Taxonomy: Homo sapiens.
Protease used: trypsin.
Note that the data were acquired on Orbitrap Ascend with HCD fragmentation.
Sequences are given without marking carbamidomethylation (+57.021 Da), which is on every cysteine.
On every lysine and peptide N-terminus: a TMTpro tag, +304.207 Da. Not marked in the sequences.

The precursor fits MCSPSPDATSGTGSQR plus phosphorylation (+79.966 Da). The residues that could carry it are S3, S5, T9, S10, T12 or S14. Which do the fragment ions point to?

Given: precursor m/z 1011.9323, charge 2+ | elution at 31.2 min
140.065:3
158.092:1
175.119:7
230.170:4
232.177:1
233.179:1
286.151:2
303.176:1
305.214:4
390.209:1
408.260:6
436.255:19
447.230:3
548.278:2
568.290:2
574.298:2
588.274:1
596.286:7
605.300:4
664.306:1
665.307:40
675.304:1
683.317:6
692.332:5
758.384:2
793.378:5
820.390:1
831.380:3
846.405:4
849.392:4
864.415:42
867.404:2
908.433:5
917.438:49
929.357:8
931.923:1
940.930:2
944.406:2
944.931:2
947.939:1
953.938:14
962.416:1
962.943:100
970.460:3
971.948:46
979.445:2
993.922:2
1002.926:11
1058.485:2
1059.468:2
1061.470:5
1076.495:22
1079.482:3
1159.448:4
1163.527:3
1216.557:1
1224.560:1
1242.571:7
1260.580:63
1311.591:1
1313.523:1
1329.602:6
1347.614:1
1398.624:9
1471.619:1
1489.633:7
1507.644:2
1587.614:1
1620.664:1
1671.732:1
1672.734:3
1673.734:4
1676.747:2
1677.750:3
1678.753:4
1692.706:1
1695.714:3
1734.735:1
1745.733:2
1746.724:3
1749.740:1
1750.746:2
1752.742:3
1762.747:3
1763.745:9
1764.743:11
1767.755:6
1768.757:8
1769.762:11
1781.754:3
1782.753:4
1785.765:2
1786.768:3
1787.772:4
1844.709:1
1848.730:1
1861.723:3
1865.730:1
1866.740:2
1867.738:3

The modification is placed on S3, which gives MCS[Phospho]PSPDATSGTGSQR. S3 accounts for y12 at 1163.527 and y13 at 1260.580, which S5 cannot do. The modification must be on S3, not on T9, to fit y9 at 864.415, y11 at 1076.495 and y13 at 1260.580. Fits S3, not S10: y9 at 864.415, y11 at 1076.495 and y13 at 1260.580.

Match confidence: 99%
Peak annotations: precursor-H3PO4++ 962.943 | y13 1260.580 | y9 864.415 | b3-H3PO4 665.307 | y11 1076.495 | b1 436.255 | precursor-H2O++ 1002.926 | b5-H2O 929.357 | b2 596.286 | y13-H2O 1242.571 | y15-H3PO4 1489.633 | y1 175.119 | y14-H3PO4 1329.602 | a1 408.260 | b7-H3PO4 1061.470 | y7 692.332 | y8 793.378 | y6 605.300 | b7 1159.448 | tag ion 305.214 | y9-H2O 846.405 | b5-H3PO4 849.392 | y4 447.230 | y12 1163.527 | a2 568.290 | y11-H2O 1058.485 | y10 979.445 | y5 548.278 | y11-NH3 1059.468 | y2-NH3 286.151 | y2 303.176 | b9-H2O 1313.523 | y6-NH3 588.274 | y1-NH3 158.092 | y7-NH3 675.304 | y3 390.209 | y15 1587.614 | y10-NH3 962.416 | b15 1848.730